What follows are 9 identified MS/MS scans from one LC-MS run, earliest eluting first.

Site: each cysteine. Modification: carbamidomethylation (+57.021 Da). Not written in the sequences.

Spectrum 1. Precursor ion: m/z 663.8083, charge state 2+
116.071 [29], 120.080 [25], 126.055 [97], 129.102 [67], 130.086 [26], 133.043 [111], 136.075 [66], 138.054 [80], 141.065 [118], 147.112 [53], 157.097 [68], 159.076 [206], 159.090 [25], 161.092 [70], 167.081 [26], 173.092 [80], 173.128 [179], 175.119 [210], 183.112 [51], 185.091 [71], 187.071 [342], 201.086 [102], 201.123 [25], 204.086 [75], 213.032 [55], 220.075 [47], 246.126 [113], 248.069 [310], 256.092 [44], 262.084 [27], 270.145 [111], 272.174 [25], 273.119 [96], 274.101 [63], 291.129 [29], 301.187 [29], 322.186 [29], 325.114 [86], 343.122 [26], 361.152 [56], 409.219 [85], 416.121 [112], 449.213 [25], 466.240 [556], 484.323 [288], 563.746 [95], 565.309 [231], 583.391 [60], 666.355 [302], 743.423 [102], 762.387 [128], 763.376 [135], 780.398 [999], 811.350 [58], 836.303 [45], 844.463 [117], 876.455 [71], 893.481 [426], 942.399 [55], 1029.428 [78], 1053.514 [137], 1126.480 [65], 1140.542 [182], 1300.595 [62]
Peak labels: imm F (120.080), VG-CO internal (129.102), imm C(cam) (133.043), VG internal (157.097), a2 (159.076), TV-CO internal (173.128), y1 (175.119), TV-H2O internal (183.112), b2 (187.071), TV internal (201.123), SC-CO internal (220.075), SC internal (248.069), b3-H2O (256.092), b3 (274.101), y2 (322.186), SCI internal (361.152), y3 (409.219), b4-H2O (416.121), y4-NH3 (449.213), y4 (466.240), y5 (565.309), y6 (666.355), y7-H2O (762.387), y7-NH3 (763.376), y7 (780.398), y8-NH3 (876.455), y8 (893.481), y9 (1053.514), y10 (1140.542)
Best candidate: GESCINTVGSFR
Certainty: 99%

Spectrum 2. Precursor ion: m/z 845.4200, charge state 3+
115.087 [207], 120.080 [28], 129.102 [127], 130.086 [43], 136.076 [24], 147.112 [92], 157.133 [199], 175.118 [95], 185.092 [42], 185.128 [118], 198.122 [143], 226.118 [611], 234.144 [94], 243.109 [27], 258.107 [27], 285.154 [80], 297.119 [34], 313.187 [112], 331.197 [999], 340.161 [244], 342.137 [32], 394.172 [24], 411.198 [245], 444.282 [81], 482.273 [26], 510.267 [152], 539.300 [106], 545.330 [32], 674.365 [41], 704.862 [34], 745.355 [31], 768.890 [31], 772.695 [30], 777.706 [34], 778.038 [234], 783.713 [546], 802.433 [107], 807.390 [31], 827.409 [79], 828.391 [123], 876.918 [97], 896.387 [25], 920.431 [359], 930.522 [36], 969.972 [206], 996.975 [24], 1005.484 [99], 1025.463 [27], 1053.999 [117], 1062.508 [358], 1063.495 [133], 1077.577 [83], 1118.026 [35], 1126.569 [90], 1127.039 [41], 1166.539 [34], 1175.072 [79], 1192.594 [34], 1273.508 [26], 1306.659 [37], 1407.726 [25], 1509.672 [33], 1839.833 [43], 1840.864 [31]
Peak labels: imm F (120.080), y1-H2O (129.102), y1-NH3 (130.086), y1 (147.112), a2 (157.133), PS internal (185.092), b2 (185.128), PQ-CO internal (198.122), PQ internal (226.118), y2 (234.144), QN internal (243.109), QE internal (258.107), NAV internal (285.154), y3-H2O (313.187), y3 (331.197), PQN internal (340.161), APQN internal (411.198), y4 (444.282), PQNAV internal (510.267), y9++ (539.300), y5 (545.330), y6 (674.365), y13++ (768.890), y21+++ (783.713), y7 (802.433), y22+++ (807.390), y15++ (876.918), y16++ (920.431), y8 (930.522), y17++ (969.972), y18-NH3++ (996.975), y18++ (1005.484), y19-NH3++ (1053.999), y19++ (1062.508), y9 (1077.577), y20-NH3++ (1118.026), y21-NH3++ (1166.539), y21++ (1175.072), y11 (1306.659), y12 (1407.726), y16 (1839.833)
Best candidate: LAPQNAVSSEETNDFKQETLPSK picked at isotope +1
Certainty: 90%

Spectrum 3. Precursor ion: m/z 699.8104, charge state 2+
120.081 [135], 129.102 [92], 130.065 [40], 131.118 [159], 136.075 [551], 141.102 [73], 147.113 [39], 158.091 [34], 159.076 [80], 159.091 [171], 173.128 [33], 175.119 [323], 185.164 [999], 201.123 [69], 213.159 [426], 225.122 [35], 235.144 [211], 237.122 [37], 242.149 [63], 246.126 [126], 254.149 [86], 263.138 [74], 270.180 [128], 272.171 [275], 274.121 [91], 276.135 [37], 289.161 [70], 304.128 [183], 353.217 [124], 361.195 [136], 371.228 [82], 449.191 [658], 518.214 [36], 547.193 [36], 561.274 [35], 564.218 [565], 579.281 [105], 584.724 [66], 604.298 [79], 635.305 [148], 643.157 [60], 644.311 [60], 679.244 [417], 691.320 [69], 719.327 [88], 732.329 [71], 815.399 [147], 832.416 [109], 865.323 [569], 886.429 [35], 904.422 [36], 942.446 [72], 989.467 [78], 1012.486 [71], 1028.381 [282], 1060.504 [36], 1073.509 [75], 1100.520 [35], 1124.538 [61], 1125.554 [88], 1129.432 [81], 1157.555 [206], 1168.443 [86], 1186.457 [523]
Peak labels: imm Y (136.075), y1-NH3 (158.091), GT internal (159.076), imm W (159.091), y1 (175.119), a2 (185.164), b2 (213.159), b3 (270.180), y2 (289.161), b4-H2O (353.217), b4 (371.228), y3 (449.191), y4-NH3 (547.193), y4 (564.218), y9-H2O++ (584.724), y5 (679.244), y6 (865.323), y7 (1028.381), y8 (1129.432), y9-H2O (1168.443), y9 (1186.457)
Best candidate: VLGTYWDN(deam)CNR
Certainty: 99%

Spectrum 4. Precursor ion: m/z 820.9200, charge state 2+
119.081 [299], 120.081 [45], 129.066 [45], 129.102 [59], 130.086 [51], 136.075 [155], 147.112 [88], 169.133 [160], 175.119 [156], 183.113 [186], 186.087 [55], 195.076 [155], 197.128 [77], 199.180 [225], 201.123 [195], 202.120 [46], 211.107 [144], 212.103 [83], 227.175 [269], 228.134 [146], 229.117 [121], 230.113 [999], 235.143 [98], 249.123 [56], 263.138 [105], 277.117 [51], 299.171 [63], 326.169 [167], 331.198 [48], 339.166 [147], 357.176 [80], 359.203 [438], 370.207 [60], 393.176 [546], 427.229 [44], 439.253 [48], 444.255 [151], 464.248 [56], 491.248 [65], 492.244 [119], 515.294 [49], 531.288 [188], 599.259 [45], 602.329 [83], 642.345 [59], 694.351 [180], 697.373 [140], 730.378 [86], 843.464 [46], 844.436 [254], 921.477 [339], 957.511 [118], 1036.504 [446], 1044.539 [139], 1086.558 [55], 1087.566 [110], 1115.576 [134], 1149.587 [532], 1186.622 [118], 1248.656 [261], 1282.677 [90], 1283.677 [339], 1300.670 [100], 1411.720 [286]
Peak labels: imm Y (136.075), y1 (175.119), LD-CO internal (201.123), a2 (202.120), b2-H2O (212.103), VQ internal (228.134), LD internal (229.117), b2 (230.113), YV-CO internal (235.143), YV internal (263.138), SPTA internal (357.176), b3 (393.176), y4-NH3 (427.229), y4 (444.255), a4 (464.248), YVLD internal (491.248), b4 (492.244), y5 (531.288), y6 (694.351), y8 (921.477), y9 (1036.504), y10 (1149.587), y11 (1248.656), y12 (1411.720)
Best candidate: TQYVLDVQYSPTAR
Certainty: 99%

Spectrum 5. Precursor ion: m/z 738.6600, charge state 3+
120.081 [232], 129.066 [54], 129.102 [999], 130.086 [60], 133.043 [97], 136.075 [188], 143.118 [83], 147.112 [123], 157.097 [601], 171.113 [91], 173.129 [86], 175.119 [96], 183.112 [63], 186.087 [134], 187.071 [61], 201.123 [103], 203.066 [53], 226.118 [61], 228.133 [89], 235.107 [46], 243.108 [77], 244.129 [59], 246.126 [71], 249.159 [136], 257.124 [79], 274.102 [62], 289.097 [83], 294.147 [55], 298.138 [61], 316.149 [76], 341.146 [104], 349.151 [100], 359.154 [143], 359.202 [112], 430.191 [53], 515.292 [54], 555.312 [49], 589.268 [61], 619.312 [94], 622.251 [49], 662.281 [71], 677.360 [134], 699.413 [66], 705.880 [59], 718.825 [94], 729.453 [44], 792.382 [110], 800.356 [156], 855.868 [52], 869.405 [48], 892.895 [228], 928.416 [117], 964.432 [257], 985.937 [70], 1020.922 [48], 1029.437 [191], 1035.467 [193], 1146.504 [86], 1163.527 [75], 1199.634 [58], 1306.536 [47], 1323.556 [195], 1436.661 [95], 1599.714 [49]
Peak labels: AG internal (129.066), a1 (129.102), y1-NH3 (130.086), imm C(cam) (133.043), imm Y (136.075), y1 (147.112), b1 (157.097), GQ internal (186.087), DA internal (187.071), SD internal (203.066), b2-H2O (226.118), b2 (244.129), AGQ internal (257.124), SDA internal (274.102), CQ internal (289.097), b3-H2O (341.146), GQY internal (349.151), b3 (359.154), b4 (430.191), y12++ (662.281), y6 (677.360), y13++ (718.825), y7 (792.382), y14++ (800.356), y15-NH3++ (855.868), y16++ (892.895), y17++ (928.416), y9 (964.432), y18++ (985.937), y19-NH3++ (1020.922), y19++ (1029.437), y10 (1035.467), y11-NH3 (1146.504), y11 (1163.527), y12-NH3 (1306.536), y12 (1323.556), y14 (1599.714)
Best candidate: (carb)-LSDAGQYLCQAGDDSNSNKK
Certainty: 99%

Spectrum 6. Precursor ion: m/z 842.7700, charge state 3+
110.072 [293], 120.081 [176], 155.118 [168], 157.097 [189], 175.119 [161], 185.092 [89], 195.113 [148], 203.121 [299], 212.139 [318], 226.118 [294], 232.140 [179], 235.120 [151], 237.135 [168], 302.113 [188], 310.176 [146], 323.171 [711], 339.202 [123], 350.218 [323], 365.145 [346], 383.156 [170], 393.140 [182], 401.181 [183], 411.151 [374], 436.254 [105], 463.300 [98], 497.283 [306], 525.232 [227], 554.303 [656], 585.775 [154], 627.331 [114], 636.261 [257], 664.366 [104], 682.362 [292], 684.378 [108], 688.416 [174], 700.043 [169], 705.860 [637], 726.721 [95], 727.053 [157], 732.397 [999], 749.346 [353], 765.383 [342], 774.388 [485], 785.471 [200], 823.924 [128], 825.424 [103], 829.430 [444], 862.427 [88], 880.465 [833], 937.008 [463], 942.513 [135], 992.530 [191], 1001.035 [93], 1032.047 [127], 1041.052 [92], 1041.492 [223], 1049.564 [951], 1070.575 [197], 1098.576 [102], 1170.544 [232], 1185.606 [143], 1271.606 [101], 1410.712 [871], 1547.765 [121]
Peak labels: imm H (110.072), imm F (120.081), SP-CO internal (157.097), y1 (175.119), SP internal (185.092), PP internal (195.113), PQ internal (226.118), HP internal (235.120), VH internal (237.135), PPQ internal (323.171), PQI internal (339.202), LVH internal (350.218), b4-NH3 (411.151), PPQI internal (436.254), ILVH internal (463.300), y5 (497.283), b5 (525.232), y6 (554.303), b6-NH3 (636.261), y7 (682.362), PQILVH internal (688.416), y13++ (705.860), y20+++ (732.397), b7-NH3 (749.346), y14-H2O++ (765.383), y14++ (774.388), y15++ (823.924), y8 (829.430), b8-NH3 (862.427), y16++ (880.465), y17++ (937.008), y9 (942.513), y18-NH3++ (992.530), y18++ (1001.035), y19-NH3++ (1041.052), y19++ (1049.564), y10 (1070.575), y11 (1185.606), y13 (1410.712), y14 (1547.765)
Best candidate: QDSPPQILVHPQDQLFQGPGPAR picked at isotope +1
Certainty: 90%

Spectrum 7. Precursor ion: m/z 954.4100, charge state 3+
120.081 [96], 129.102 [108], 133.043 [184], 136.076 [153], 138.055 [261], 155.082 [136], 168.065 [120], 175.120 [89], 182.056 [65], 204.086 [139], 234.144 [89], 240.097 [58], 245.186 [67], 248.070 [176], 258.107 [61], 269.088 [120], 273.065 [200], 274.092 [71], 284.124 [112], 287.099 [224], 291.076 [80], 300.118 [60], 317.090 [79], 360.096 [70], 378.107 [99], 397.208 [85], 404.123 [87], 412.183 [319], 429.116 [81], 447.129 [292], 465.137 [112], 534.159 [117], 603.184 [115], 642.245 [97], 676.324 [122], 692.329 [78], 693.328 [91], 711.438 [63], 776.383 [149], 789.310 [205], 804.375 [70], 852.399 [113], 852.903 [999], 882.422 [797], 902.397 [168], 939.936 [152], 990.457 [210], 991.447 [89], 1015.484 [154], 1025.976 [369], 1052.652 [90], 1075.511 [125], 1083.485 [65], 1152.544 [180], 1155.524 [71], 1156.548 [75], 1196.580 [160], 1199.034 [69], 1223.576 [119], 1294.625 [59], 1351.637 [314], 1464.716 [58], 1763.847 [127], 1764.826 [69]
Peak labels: imm F (120.081), imm C(cam) (133.043), y1 (175.120), CS internal (248.070), b2-H2O (273.065), b2 (291.076), PDS internal (300.118), b3-H2O (360.096), b3 (378.107), b4-H2O (447.129), b4 (465.137), b5-H2O (534.159), y4 (642.245), y11++ (676.324), y13++ (776.383), y5 (789.310), y15++ (882.422), y6 (902.397), y16++ (939.936), y17++ (990.457), y7 (1015.484), y18++ (1025.976), y19++ (1075.511), y8 (1152.544), y20++ (1155.524), y21++ (1199.034), y9 (1223.576), y10 (1294.625), y11 (1351.637), y12 (1464.716), y15 (1763.847)
Best candidate: (carb)-SCSSSCVATDPDSIGAAHLIFCCFR
Certainty: 99%

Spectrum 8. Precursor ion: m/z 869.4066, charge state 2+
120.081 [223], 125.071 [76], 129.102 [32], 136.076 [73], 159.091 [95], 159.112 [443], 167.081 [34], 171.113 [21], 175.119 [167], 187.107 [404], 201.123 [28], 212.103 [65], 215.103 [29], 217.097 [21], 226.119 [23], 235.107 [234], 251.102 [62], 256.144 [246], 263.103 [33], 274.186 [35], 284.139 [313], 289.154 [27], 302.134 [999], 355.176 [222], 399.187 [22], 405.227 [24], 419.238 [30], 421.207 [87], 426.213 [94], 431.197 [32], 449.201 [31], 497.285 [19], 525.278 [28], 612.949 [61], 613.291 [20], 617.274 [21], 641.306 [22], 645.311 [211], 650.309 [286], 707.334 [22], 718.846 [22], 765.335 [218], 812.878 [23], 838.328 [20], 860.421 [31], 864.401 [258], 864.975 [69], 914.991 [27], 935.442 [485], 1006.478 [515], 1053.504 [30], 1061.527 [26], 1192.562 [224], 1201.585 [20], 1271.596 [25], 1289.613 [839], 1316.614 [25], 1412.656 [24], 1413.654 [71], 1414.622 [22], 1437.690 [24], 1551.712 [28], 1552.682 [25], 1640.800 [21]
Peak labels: imm F (120.081), imm W (159.091), a2 (159.112), AV internal (171.113), y1 (175.119), b2 (187.107), VD internal (215.103), DF-CO internal (235.107), PW-CO internal (256.144), DF internal (263.103), y2 (274.186), PW internal (284.139), b3 (302.134), PWA internal (355.176), y3 (405.227), a4 (421.207), PWAA internal (426.213), b4-H2O (431.197), b4 (449.201), PWAAV internal (525.278), y11++ (645.311), y5 (650.309), y12++ (718.846), y6 (765.335), y7 (864.401), y8 (935.442), y9 (1006.478), y10 (1192.562), y11-H2O (1271.596), y11 (1289.613), y13 (1551.712)
Best candidate: SVDFPWAAVDNMMVR
Certainty: 99%

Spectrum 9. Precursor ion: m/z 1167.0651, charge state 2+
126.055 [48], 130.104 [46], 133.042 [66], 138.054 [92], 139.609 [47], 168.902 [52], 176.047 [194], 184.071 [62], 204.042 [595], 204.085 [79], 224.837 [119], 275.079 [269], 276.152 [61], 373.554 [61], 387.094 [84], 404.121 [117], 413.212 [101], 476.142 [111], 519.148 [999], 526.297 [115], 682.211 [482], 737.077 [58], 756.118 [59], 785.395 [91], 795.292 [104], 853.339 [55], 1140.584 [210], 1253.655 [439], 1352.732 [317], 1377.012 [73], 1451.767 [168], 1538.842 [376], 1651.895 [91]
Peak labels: imm C(cam) (133.042), a1 (176.047), b1 (204.042), b2 (275.079), y2 (276.152), b3 (404.121), y3 (413.212), b4 (519.148), y4 (526.297), b5 (682.211), y6 (785.395), b6 (795.292), y9 (1140.584), y10 (1253.655), y11 (1352.732), y13 (1538.842), y14 (1651.895)
Best candidate: (carb)-CAEDYLSVVLNQLCVLHEK
Certainty: 99%

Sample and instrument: The material is from Homo sapiens. Sample details: material: urine; clinical group: healthy; extract: protein fraction (ultrafiltration retentate, digested); fraction: fraction 3-5; method: LC-MS/MS, Q Exactive. Ions fragmented via HCD.